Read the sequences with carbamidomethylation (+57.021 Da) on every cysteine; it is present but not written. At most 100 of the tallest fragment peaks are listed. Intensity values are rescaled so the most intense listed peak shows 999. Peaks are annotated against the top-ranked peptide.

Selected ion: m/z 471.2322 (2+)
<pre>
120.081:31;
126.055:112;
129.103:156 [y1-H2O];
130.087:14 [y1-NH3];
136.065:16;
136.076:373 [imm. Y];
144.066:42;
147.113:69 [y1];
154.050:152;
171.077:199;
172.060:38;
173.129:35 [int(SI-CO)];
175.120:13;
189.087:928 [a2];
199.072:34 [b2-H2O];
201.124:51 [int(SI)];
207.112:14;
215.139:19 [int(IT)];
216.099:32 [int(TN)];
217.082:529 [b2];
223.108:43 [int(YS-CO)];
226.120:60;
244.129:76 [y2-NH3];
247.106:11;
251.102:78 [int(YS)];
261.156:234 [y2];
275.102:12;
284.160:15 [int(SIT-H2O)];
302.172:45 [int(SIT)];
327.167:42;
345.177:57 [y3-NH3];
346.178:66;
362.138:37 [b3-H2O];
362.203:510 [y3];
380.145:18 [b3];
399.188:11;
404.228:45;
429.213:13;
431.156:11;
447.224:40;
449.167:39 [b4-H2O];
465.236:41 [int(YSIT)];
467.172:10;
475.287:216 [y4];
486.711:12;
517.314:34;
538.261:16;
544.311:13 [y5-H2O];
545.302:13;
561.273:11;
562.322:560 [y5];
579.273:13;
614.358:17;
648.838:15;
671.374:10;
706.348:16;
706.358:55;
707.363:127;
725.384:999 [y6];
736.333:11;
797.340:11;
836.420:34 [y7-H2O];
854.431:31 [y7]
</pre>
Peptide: SEYSITNK (confident)
Mods: none
Intensity explained: 80%
Bond coverage: 7 of 7
Protein: Valine--tRNA ligase (LOC113491923, A0A7E5V9I1)
Organism: Trichoplusia ni

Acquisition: The study's record names Spodoptera frugiperda and Trichoplusia ni. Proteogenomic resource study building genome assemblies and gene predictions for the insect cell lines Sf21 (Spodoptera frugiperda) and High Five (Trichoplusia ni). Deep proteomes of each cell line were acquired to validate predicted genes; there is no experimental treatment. Sample conditions: strain: High Five; material: cells; extract: tryptic peptides, high pH reversed-phase prefractionated; method: MaxQuant Andromeda peak list, HCD FTMS. Peptides were generated by digestion with trypsin. Fragment m/z values are singly charged equivalents where a charge could be assigned, and as recorded otherwise.